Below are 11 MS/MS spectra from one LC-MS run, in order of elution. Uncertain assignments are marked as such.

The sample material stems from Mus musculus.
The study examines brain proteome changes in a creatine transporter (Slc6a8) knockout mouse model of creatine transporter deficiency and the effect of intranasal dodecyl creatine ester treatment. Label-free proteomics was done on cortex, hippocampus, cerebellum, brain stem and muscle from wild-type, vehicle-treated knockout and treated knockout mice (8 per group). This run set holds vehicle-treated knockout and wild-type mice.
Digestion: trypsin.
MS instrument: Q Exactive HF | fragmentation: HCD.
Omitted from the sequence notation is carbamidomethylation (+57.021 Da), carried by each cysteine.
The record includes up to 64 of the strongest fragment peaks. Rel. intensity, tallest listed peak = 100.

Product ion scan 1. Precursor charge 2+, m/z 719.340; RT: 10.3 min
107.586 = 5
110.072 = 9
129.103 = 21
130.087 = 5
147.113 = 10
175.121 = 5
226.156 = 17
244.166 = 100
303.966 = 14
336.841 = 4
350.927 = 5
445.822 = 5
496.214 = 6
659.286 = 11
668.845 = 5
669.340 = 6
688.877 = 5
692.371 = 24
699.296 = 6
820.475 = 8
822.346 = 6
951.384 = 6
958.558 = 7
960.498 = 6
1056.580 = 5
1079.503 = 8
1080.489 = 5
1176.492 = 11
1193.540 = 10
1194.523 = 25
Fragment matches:
m/z 147.113: y1
m/z 244.166: y2
m/z 1079.503: y8
m/z 496.214: b4
m/z 659.286: b5
m/z 822.346: b6
m/z 951.384: b7
m/z 1194.523: b9
m/z 129.103: y1-H2O
m/z 130.087: y1-NH3
m/z 226.156: y2-H2O
m/z 1176.492: b9-H2O
m/z 110.072: H immonium
Peptide call: TQ(deam)QHYYEKDPK
Confidence: 0.65
Other contenders: TQQ(deam)HYYEKDPK 0.35
The site of the modification is ambiguous.
Observed mass: 1436.665 Da

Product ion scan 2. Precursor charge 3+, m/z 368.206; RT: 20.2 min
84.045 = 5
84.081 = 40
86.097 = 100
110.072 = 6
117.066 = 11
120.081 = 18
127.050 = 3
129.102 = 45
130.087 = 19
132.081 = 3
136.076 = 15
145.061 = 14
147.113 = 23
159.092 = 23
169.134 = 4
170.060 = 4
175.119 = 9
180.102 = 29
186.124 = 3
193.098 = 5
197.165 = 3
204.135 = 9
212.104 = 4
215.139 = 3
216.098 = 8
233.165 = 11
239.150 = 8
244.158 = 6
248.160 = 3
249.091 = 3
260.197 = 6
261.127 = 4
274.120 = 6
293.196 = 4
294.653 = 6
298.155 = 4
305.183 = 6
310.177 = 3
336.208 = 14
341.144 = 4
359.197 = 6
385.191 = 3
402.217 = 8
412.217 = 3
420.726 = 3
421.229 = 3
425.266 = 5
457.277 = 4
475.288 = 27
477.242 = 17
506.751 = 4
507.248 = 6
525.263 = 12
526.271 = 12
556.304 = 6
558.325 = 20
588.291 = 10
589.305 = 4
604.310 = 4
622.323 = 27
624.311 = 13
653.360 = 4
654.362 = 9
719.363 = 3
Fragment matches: no assignments
Peptide call: not identified
Observed mass: 1101.596 Da

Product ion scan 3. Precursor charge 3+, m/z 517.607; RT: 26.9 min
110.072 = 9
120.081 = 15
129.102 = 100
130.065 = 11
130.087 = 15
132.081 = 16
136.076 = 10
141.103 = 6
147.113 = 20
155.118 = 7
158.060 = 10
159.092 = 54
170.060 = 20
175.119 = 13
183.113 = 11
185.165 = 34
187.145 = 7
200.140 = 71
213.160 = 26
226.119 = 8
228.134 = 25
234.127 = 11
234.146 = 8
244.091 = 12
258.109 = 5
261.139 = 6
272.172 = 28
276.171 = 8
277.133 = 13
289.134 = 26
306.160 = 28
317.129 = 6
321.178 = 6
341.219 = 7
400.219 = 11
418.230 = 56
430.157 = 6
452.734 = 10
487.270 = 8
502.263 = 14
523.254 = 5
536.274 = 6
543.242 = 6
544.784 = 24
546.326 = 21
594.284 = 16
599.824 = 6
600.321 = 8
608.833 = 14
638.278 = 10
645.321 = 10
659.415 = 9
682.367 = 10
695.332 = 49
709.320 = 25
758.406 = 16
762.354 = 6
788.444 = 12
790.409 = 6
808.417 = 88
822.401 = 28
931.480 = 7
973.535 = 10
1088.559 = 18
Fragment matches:
m/z 147.113: y1
m/z 234.146: y2
m/z 321.178: y3
m/z 418.230: y4
m/z 546.326: y5
m/z 659.415: y6
m/z 788.444: y7
m/z 973.535: y9
m/z 487.270: y9 2+
m/z 1088.559: y10
m/z 544.784: y10 2+
m/z 608.833: y11 2+
m/z 682.367: y12 2+
m/z 762.354: b6
m/z 129.102: y1-H2O
m/z 130.087: y1-NH3
m/z 400.219: y4-H2O
m/z 536.274: y10-NH3 2+
m/z 599.824: y11-H2O 2+
m/z 600.321: y11-NH3 2+
m/z 306.160: a2
m/z 430.157: int(N(deam)GQE)
m/z 120.081: F immonium
m/z 159.092: W immonium
Peptide call: WFKN(deam)GQEIKPSSK selected as M+1
Confidence: 0.90
Modified residues: deamidation on N4; Observed mass: 1549.799 Da (M+1 peak)

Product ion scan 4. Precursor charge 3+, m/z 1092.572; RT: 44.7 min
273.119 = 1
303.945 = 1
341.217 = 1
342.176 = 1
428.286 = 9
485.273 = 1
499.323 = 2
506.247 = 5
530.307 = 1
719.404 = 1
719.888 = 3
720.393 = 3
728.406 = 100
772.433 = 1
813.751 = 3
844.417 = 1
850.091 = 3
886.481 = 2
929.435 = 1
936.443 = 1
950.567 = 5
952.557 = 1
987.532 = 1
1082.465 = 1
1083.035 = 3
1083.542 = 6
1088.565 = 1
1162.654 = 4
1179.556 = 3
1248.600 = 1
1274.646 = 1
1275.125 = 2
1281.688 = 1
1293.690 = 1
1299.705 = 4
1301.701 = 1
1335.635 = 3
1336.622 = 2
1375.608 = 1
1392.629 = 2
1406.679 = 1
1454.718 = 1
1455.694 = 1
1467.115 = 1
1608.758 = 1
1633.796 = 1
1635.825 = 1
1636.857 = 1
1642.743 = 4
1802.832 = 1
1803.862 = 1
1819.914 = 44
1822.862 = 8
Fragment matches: no assignments
Peptide call: no peptide assigned
Observed mass: 3274.694 Da

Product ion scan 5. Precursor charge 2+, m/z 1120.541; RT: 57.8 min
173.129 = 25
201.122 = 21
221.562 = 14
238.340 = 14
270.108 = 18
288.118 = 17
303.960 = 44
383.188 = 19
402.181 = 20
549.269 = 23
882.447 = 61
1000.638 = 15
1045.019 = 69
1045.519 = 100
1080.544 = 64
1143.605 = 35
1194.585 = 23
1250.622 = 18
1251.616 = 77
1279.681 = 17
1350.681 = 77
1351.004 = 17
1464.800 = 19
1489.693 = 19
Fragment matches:
m/z 549.269: y4
m/z 882.447: y7
m/z 1080.544: y9
m/z 1194.585: y10
m/z 1251.616: y11
m/z 1350.681: y12
m/z 288.118: b3
m/z 1045.519: b10
m/z 270.108: b3-H2O
m/z 383.188: b4-H2O
m/z 173.129: int(LS-CO)
m/z 201.122: int(LS)
m/z 402.181: int(CQI)
Peptide call: DATLSCQIVGNPTPHVSWEK selected as M+1
Confidence: 0.85
Other contenders: DATLSCQ(deam)IVGNPTPHVSWEK 0.05
The 1 Da shift has two readings: isotope or deamidation.
Modified residues: only the fixed ones; Observed mass: 2239.067 Da (M+1 peak)

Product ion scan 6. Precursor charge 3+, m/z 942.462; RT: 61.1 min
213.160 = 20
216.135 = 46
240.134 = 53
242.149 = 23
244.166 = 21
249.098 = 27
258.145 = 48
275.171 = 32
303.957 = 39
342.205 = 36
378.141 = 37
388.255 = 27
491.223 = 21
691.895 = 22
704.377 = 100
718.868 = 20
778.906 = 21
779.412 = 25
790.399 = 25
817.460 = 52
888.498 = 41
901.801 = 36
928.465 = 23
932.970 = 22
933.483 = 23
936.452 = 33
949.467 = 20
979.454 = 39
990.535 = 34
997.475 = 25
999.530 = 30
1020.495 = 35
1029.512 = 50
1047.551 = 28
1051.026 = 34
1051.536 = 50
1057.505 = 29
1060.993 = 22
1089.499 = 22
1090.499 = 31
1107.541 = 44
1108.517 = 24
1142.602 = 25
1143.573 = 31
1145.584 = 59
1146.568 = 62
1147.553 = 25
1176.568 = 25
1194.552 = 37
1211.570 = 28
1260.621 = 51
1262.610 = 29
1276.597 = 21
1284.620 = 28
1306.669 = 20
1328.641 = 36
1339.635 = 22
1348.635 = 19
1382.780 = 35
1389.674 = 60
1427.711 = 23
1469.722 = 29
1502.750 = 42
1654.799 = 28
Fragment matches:
m/z 275.171: y2
m/z 388.255: y3
m/z 704.377: y6
m/z 817.460: y7
m/z 888.498: y8
m/z 1260.621: y11
m/z 1389.674: y12
m/z 1502.750: y13
m/z 1146.568: y20 2+
m/z 1284.620: y22 2+
m/z 258.145: b2
m/z 979.454: b8
m/z 999.530: y9-NH3
m/z 240.134: b2-H2O
m/z 1090.499: b9-H2O
m/z 936.452: precursor-H2O 3+
m/z 242.149: int(ALG)
Peptide call: KEFEMSNLQ(deam)SKIEDEQALGMQLQK
Confidence: 0.85
Other contenders: KEFEMSN(deam)LQSKIEDEQALGMQLQK 0.05
The site of the modification is ambiguous.
Modified residues: deamidation on Q9; Observed mass: 2824.364 Da

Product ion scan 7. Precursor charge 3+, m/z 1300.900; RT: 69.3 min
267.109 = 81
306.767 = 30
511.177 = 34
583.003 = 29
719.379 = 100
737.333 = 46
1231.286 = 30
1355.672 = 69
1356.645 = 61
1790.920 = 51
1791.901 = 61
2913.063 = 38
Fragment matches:
m/z 719.379: y6
m/z 1356.645: y11
m/z 267.109: b2
m/z 511.177: b4
Peptide call: HEEDLLGYYVDCCVAGTNMWEPCN(deam)HKPIGYNR selected as M+2
Confidence: 0.30
Other contenders: HEEDLLGYYVDCCVAGTNMWEPCNHKPIGYNR selected as M+3 0.15; HEEDLLGYYVDCCVAGTN(deam)MWEPCNHKPIGYNR selected as M+2 0.10
The 1 Da shift has two readings: isotope or deamidation.
Observed mass: 3899.678 Da (M+2 peak)

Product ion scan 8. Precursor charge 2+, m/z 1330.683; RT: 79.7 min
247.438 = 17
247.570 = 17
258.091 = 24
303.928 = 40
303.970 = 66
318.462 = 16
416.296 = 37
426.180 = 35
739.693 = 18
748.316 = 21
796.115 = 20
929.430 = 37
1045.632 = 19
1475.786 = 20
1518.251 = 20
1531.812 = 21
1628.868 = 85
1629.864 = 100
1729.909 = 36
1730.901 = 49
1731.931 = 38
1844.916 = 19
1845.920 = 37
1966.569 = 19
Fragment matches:
m/z 416.296: y3
m/z 1531.812: y13
m/z 1628.868: y14
m/z 1729.909: y15
m/z 929.430: b9
m/z 1629.864: y14 isotope
m/z 1730.901: y15 isotope
Peptide call: APCSVSVLDTPGPPINFVFEDIRK selected as M+2
Confidence: 0.60
Observed mass: 2659.351 Da (M+2 peak)

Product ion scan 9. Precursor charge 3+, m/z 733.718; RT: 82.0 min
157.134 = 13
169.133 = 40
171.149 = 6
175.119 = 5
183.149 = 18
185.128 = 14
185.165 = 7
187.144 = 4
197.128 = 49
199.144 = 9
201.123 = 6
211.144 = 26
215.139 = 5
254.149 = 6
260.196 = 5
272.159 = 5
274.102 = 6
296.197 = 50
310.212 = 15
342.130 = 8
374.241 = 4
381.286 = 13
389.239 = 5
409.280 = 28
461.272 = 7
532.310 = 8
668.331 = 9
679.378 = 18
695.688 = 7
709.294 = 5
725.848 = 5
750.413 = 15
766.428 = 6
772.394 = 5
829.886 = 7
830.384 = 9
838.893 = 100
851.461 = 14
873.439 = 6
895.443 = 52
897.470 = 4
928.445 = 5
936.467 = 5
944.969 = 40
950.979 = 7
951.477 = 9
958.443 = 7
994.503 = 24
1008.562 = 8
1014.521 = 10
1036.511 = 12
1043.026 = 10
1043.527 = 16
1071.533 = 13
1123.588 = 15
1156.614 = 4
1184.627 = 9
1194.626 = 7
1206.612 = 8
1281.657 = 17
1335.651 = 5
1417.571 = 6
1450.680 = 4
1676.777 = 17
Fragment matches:
m/z 260.196: y2
m/z 389.239: y3
m/z 950.979: y16 2+
m/z 994.503: y17 2+
m/z 1043.026: y18 2+
m/z 695.688: y18 3+
m/z 211.144: b2
m/z 183.149: a2
m/z 951.477: y16 2+ isotope
m/z 1043.527: y18 2+ isotope
Peptide call: LPSLQYVTVSGQEFM(ox)IEIK selected as M+1
Confidence: 0.25
Observed mass: 2198.132 Da (M+1 peak)

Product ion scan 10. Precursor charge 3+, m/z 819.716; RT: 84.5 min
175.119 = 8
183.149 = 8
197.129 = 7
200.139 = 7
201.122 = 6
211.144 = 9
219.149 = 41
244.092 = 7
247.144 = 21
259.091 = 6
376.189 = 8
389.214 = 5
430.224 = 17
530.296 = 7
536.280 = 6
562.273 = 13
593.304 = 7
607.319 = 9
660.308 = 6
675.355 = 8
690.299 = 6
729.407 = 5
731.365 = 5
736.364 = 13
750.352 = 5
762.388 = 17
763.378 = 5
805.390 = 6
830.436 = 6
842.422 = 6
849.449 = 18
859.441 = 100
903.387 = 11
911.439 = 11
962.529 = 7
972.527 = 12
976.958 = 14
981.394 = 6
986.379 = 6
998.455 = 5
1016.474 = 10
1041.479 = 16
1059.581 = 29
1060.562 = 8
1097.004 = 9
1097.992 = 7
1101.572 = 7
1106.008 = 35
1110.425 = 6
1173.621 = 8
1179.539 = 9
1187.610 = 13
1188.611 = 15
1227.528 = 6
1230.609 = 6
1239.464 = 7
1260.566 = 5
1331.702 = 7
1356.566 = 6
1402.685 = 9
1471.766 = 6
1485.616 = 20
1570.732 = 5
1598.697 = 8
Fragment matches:
m/z 175.119: y1
m/z 562.273: y4
m/z 675.355: y5
m/z 762.388: y6
m/z 859.441: y7
m/z 430.224: y7 2+
m/z 972.527: y8
m/z 1101.572: y9
m/z 1230.609: y10
m/z 1471.766: y12
m/z 911.439: y15 2+
m/z 976.958: y16 2+
m/z 1041.479: y17 2+
m/z 1106.008: y18 2+
m/z 1179.539: y19 2+
m/z 247.144: b2
m/z 376.189: b3
m/z 986.379: b8
m/z 1227.528: b10
m/z 1356.566: b11
m/z 1485.616: b12
m/z 1598.697: b13
m/z 842.422: y7-NH3
m/z 1097.004: y18-H2O 2+
m/z 219.149: a2
m/z 183.149: int(LP-CO)
m/z 201.122: int(SL)
m/z 211.144: int(LP)
m/z 259.091: int(EE)
Peptide call: VFEEMNVDLQEELPSLWNSR with a sodium ion in place of a proton (+21.982 Da) (unlocalised)
Confidence: 0.90
Observed mass: 2456.126 Da

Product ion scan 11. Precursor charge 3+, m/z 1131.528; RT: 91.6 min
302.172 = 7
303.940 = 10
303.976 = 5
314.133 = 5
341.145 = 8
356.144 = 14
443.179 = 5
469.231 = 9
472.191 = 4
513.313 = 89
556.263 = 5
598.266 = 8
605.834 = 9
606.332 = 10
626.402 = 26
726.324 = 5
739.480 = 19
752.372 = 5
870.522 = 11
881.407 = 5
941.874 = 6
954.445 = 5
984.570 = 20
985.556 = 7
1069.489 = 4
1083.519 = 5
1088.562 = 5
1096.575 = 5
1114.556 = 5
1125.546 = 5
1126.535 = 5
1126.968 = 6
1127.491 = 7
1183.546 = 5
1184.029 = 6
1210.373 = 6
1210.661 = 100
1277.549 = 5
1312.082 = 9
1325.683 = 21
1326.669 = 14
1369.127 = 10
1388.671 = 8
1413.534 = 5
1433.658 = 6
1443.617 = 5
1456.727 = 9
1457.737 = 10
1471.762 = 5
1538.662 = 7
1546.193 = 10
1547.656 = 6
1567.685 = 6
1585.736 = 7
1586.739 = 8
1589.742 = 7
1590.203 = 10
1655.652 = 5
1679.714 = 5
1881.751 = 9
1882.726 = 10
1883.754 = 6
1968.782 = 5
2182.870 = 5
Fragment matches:
m/z 513.313: y5
m/z 626.402: y6
m/z 739.480: y7
m/z 870.522: y8
m/z 984.570: y9
m/z 1210.661: y11
m/z 605.834: y11 2+
m/z 1325.683: y12
m/z 1456.727: y13
m/z 1069.489: y18 2+
m/z 1183.546: y20 2+
m/z 1312.082: y22 2+
m/z 1546.193: y26 2+
m/z 1589.742: y27 2+
m/z 302.172: b3
m/z 1679.714: b14
m/z 1096.575: y10-NH3
m/z 752.372: b7-H2O
m/z 314.133: int(SPE)
m/z 341.145: int(PEN)
m/z 356.144: int(PEE)
m/z 443.179: int(SPEE)
m/z 469.231: int(PEEL)
m/z 606.332: y11 2+ isotope
m/z 1457.737: y13 isotope
Peptide call: TLSPEELEQLDCELQEMDPENMLLPAGLR with a sodium ion in place of a proton (+21.982 Da) (unlocalised)
Confidence: 0.90
Observed mass: 3391.562 Da